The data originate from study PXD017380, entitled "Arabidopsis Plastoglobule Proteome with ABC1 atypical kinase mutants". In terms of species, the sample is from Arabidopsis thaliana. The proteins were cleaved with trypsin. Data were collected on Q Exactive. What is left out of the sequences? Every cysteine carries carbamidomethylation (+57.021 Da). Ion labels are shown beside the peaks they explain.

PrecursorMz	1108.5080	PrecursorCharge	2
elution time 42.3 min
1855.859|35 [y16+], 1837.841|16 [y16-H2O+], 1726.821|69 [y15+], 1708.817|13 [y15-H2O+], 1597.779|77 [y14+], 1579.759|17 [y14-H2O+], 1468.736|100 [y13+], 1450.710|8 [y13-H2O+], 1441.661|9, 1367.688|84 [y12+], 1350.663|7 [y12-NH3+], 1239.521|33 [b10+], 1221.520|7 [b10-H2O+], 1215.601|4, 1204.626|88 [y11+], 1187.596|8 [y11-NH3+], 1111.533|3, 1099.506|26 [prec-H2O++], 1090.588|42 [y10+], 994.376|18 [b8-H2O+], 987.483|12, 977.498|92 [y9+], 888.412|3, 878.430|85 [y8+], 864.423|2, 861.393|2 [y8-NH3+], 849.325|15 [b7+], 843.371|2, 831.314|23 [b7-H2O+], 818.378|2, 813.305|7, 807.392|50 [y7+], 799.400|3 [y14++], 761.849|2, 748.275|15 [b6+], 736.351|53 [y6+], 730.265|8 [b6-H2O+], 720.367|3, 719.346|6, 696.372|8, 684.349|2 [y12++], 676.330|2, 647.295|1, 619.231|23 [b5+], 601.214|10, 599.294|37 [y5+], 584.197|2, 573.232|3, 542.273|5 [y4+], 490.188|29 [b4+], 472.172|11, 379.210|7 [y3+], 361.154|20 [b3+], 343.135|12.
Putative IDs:
1. [+27.9949]-FGQEEETYNIVAAHGYFGR, probability 0.85
PTMs: formylation on the N-terminus
Chemical formula: C100H138N26O32
Calculated mass: 2214.9970 Da
Precursor error: +2.0 ppm
Matched intensity: 91%
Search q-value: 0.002
From protein: Photosystem II protein D1 (psbA, P83755)
Protein positions: 239-257
Taxon: Arabidopsis thaliana
Order not fixed by the main ion series: F1-Q3, F17-R19